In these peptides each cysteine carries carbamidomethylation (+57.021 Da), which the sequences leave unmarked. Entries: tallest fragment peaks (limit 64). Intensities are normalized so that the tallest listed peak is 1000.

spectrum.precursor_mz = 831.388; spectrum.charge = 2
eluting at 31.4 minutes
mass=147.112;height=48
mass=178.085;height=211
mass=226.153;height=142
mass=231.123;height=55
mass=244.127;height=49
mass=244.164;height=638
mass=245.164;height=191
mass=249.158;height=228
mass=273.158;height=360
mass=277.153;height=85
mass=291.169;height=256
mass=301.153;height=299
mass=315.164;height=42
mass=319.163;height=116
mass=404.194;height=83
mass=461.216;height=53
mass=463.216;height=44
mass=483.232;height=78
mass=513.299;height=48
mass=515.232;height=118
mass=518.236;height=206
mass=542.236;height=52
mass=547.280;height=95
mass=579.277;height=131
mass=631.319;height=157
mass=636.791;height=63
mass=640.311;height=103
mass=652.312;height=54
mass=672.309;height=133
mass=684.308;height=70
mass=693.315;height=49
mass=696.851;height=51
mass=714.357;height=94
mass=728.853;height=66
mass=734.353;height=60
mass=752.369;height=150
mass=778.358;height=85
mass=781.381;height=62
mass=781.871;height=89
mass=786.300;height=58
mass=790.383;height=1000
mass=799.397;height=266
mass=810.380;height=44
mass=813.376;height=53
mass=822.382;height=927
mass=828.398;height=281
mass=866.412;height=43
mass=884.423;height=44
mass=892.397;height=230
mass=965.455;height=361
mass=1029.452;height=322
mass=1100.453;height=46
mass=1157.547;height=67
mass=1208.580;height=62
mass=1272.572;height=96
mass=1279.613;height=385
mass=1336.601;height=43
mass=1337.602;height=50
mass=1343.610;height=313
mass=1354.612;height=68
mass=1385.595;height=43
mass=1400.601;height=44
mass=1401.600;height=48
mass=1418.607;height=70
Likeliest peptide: (+42.01)-YIADKHNM(+15.99)LGGCPK - 0.85; else something else - 0.15
PTMs: acetylation on the N-terminus and oxidation on M8
Theoretical neutral mass: 1660.7701 Da
Matched intensity: 69%
Backbone bonds with an ion: 13 of 13
Taxon: Schistosoma japonicum
Neutral mass: 1660.761 Da
Ion assignments: 822.382 [precursor-H2O++]; 244.164 [y2]; 1279.613 [y12-CH4SO]; 965.455 [y9-CH4SO]; 1029.452 [y9]; 1343.610 [y12]; 301.153 [b2-H2O]; 828.398 [y8-CH4SO]; 291.169 [a2]; 892.397 [y8]; 178.085 [a1]; 518.236 [y5]; 631.319 [y6]; 752.369 [b6-H2O]; 226.153 [y2-H2O]; 672.309 [y12++]; 579.277 [y10++]; 515.232 [y9++]; 319.163 [b2]; 640.311 [y12-CH4SO++]; 1272.572 [y11]; 547.280 [y10-CH4SO++]; 714.357 [y7-CH4SO]; 778.358 [y7]; 404.194 [y3]; 483.232 [y9-CH4SO++]; 1418.607 [b12]; 1354.612 [b12-CH4SO]; 1157.547 [y10]; 728.853 [y13++]; 636.791 [y11++]; 1208.580 [y11-CH4SO]; 461.216 [y4]; 696.851 [y13-CH4SO++]; 244.127 [internal DK]; 1401.600 [b12-H2O isotope]; 147.112 [y1]; 884.423 [b7]; 1400.601 [b12-H2O]; 866.412 [b7-H2O]; 315.164 [internal ADK]

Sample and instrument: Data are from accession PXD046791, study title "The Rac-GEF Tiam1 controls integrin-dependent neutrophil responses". Taxonomy: Mus musculus. The sample: material: neutrophils; treatment: fMLP; bait GST-Rac1-G15A; extract: GST-Rac1-G15A pull-down, high-pH reversed-phase fractions. Digestion of the proteins employed trypsin. The peptide ions were fragmented by HCD; the mass spectrometer was Orbitrap Fusion Lumos.